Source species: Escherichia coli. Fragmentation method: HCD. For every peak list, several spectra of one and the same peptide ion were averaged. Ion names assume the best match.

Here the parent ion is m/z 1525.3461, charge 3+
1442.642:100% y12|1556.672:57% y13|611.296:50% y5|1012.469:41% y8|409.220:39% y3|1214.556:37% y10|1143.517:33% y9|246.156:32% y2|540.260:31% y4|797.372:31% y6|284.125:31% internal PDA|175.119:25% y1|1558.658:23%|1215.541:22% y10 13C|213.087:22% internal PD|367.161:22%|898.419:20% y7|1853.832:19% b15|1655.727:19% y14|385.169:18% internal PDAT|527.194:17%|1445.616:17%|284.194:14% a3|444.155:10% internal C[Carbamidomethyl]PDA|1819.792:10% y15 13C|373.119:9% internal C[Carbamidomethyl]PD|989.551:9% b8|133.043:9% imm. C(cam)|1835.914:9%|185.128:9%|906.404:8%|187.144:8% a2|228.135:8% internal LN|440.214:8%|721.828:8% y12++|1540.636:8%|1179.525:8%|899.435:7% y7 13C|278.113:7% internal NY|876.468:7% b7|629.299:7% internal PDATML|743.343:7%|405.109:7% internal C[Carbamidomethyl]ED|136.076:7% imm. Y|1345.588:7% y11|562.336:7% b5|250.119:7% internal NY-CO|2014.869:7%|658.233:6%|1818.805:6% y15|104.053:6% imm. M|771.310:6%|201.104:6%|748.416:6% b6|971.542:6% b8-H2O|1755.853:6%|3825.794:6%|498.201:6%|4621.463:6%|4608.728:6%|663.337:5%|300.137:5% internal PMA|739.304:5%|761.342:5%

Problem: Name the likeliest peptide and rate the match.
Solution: TIPHLWQIC[Carbamidomethyl]EDMTEVC[Carbamidomethyl]PDATMLNYVNPMAMNTWAMYAR (prob. 0.99)

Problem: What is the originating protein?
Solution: Alpha-galactosidase (melA, P06720), residues 126 to 163.

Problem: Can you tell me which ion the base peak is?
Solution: The signal at m/z 1442.642 corresponds to y12, namely the last 12 residues (PMAMNTWAMYAR), charge 1+.

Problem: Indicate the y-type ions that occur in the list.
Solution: y1, y2, y3, y4, y5, y6, y7, y8, y9, y10, y11, y12, y13, y14 and y15.